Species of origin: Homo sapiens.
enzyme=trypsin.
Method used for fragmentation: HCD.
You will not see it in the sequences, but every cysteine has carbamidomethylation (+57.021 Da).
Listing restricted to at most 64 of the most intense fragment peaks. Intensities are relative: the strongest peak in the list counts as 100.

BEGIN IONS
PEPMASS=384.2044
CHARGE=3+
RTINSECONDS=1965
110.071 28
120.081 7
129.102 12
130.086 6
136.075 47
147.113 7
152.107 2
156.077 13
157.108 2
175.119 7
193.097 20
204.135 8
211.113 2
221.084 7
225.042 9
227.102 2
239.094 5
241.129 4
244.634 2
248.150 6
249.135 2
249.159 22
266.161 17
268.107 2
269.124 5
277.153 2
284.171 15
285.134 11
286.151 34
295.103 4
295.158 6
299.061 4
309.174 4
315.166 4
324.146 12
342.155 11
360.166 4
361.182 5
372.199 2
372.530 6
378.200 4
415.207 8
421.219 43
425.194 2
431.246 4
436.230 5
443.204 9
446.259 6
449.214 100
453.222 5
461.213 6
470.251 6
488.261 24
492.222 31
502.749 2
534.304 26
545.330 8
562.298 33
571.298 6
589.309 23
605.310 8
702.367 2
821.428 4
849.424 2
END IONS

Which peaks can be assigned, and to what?
Imm-H 110.071
Imm-F 120.081
y1-H2O 129.102
y1-NH3 130.086
Imm-Y 136.075
y1 147.113
y4 2+ 244.634
internal YL-CO 249.159
y2-H2O 266.161
b2-NH3 269.124
internal YL 277.153
y2 284.171
internal FH 285.134
b2 286.151
y5 2+ 295.158
internal GFH 342.155
p-H2O 3+ 378.200
a3 421.219
internal TGFH 443.204
b3 449.214
y4-H2O 470.251
y4 488.261
b8 2+ 502.749
a4 534.304
b4 562.298
y5-H2O 571.298
y5 589.309
b7-H2O 849.424

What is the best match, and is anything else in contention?
REYLTGFHK (near certain)